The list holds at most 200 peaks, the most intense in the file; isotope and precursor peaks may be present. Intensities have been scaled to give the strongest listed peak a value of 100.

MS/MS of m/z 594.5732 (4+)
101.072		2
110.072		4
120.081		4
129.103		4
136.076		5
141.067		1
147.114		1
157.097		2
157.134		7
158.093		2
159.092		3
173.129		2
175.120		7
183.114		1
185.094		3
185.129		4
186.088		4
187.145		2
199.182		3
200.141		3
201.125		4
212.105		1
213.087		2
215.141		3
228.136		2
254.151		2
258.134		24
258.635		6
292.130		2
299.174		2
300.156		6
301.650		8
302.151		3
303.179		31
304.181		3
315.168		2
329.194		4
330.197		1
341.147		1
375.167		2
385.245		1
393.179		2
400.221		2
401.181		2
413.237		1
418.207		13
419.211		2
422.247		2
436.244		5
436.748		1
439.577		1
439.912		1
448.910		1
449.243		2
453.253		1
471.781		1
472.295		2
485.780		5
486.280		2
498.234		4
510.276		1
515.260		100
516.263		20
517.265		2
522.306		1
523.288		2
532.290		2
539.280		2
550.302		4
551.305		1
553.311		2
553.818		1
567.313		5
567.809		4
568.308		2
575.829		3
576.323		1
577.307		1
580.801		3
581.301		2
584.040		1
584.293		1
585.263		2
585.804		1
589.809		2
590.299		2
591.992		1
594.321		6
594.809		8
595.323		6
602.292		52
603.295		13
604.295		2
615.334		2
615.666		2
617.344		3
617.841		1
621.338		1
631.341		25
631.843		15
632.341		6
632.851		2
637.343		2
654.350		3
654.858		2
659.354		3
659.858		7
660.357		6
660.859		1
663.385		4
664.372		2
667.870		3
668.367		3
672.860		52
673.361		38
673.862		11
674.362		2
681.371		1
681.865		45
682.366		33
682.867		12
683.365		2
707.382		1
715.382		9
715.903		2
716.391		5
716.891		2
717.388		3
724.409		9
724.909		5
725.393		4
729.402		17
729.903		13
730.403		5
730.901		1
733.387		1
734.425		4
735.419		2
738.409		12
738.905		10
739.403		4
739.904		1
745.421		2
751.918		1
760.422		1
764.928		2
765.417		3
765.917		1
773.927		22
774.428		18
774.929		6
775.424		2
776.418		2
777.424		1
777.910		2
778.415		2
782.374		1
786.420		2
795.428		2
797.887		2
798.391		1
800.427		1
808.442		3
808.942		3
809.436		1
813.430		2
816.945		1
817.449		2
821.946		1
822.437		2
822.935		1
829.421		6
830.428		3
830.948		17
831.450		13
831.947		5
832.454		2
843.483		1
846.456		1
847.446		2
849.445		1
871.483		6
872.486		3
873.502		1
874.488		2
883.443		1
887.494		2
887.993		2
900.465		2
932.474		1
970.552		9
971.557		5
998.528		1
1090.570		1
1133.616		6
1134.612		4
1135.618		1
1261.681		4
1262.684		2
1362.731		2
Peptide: ALDIHLAHVYQTLANISPDGAR, probability 99%
Chemical formula: C105H167N31O32
Monoisotopic mass: 2374.2393 Da
Precursor mass error: +10.2 ppm
Intensity explained: 81%
Cleavages seen: 18 of 21
Taxon: Methanococcus maripaludis
Precursor neutral mass: 2374.264 Da
Fragment annotation: 175.120 -> y1 | 303.179 -> y3 | 418.207 -> y4 | 515.260 -> y5 | 258.134 -> y5++ | 602.292 -> y6 | 301.650 -> y6++ | 715.382 -> y7 | 829.421 -> y8 | 900.465 -> y9 | 185.129 -> b2 | 300.156 -> b3 | 550.302 -> b5 | 663.385 -> b6 | 734.425 -> b7 | 871.483 -> b8 | 436.244 -> b8++ | 970.552 -> b9 | 485.780 -> b9++ | 1133.616 -> b10 | 567.313 -> b10++ | 1261.681 -> b11 | 631.341 -> b11++ | 1362.731 -> b12 | 681.865 -> b12++ | 738.409 -> b13++ | 773.927 -> b14++ | 830.948 -> b15++ | 887.494 -> b16++ | 591.992 -> b16+++ | 158.093 -> y1-NH3 | 401.181 -> y4-NH3 | 498.234 -> y5-NH3 | 585.263 -> y6-NH3 | 532.290 -> b5-H2O | 672.860 -> b12-H2O++ | 729.402 -> b13-H2O++ | 764.928 -> b14-H2O++ | 765.417 -> b14-NH3++ | 821.946 -> b15-H2O++ | 822.437 -> b15-NH3++ | 157.134 -> a2 | 522.306 -> a5 | 843.483 -> a8 | 157.097 -> SP-CO internal | 173.129 -> IS-CO internal | 183.114 -> IS-H2O internal | 185.094 -> SP internal | 186.088 -> AN internal | 187.145 -> TL-CO internal | 200.141 -> NI-CO internal | 201.125 -> IS internal | 213.087 -> PD internal | 215.141 -> TL internal | 228.136 -> NI internal | 292.130 -> YQ internal | 299.174 -> LAN internal | 315.168 -> NIS internal | 341.147 -> PDGA internal | 375.167 -> YQT-H2O internal | 393.179 -> YQT internal | 400.221 -> TLAN internal | 101.072 -> imm. Q | 110.072 -> imm. H | 136.076 -> imm. Y | 258.635 -> y5++ iso1 | 302.151 -> y6++ iso1 | 304.181 -> y3 iso1 | 419.211 -> y4 iso1 | 436.748 -> b8++ iso1 | 486.280 -> b9++ iso1 | 516.263 -> y5 iso1 | 517.265 -> y5 iso2 | 551.305 -> b5 iso1 | 603.295 -> y6 iso1 | 604.295 -> y6 iso2 | 631.843 -> b11++ iso1 | 632.341 -> b11++ iso2 | 673.361 -> b12-H2O++ iso1 | 673.862 -> b12-H2O++ iso2 | 674.362 -> b12-H2O++ iso3 | 682.366 -> b12++ iso1 | 682.867 -> b12++ iso2 | 683.365 -> b12++ iso3 | 716.391 -> y7 iso1 | 729.903 -> b13-H2O++ iso1 | 730.403 -> b13-H2O++ iso2 | 730.901 -> b13-H2O++ iso3 | 738.905 -> b13++ iso1 | 739.403 -> b13++ iso2 | 739.904 -> b13++ iso3 | 765.917 -> b14-NH3++ iso1 | 774.428 -> b14++ iso1 | 774.929 -> b14++ iso2 | 775.424 -> b14++ iso3 | 822.935 -> b15-NH3++ iso1 | 830.428 -> y8 iso1 | 831.450 -> b15++ iso1 | 831.947 -> b15++ iso2 | 832.454 -> b15++ iso3 | 872.486 -> b8 iso1 | 887.993 -> b16++ iso1 | 971.557 -> b9 iso1 | 1134.612 -> b10 iso1 | 1135.618 -> b10 iso2 | 1262.684 -> b11 iso1

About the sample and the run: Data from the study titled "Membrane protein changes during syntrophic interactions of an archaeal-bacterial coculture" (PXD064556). Species listed for the study: Nitratidesulfovibrio vulgaris str. Hildenborough and Methanococcus maripaludis S2. Sample details: material: whole cells; medium: CCMA medium, anaerobic, 37 °C; time: stationary phase. The protease here was trypsin. The fragmentation method was HCD, and the measurements were made on Orbitrap Exploris 480.